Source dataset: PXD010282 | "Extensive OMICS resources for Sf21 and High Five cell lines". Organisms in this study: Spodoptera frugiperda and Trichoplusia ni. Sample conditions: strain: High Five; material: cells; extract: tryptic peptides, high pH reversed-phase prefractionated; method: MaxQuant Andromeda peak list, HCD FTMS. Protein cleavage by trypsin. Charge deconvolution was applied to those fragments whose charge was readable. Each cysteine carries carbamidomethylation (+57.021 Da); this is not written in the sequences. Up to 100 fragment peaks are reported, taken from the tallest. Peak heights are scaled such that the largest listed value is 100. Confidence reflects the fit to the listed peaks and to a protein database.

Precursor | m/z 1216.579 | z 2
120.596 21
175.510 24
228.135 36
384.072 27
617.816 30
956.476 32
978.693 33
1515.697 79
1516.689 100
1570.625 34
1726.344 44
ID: QVIEVNFSPAFEDTESESIYK
ID confidence: 0.60
Observed mass: 2431.143 Da
Fragment matches:
228.135  b(2)
956.476  y(8)
1515.697  y(13)
1516.689  y(13) iso1